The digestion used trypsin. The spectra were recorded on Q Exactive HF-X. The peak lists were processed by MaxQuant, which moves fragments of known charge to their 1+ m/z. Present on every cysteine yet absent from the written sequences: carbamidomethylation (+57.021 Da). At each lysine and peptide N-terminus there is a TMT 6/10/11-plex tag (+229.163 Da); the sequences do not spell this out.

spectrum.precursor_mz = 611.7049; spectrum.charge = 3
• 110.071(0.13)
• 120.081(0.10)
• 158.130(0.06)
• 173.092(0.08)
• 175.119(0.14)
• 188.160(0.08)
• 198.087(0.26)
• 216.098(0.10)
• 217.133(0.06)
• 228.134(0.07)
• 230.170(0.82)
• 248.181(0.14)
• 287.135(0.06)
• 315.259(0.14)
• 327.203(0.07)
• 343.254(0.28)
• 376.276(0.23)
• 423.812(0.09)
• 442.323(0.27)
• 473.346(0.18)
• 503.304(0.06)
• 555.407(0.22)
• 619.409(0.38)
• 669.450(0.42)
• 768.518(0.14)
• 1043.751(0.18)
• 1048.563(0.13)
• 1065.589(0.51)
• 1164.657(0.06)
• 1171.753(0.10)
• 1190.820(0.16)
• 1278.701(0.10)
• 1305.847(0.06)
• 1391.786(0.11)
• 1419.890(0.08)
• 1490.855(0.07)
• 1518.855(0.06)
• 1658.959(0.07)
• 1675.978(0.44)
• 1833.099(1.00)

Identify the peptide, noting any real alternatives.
{"LVLNVPFSDSKR": "99%"}

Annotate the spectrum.
imm F 120.081; y1 175.119; internal LN 228.134; intact tag 230.170; a1 315.259; internal VLN 327.203; b1 343.254; b2 442.323; b3 555.407; y3 619.409; b4 669.450; b5 768.518; y7-NH3 1048.563; y7 1065.589; y8 1164.657; y9 1278.701; y10 1391.786; y11 1490.855; parent 1833.099

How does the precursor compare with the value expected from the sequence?
The calculated m/z comes out at 611.7048, for an error of +0.2 ppm.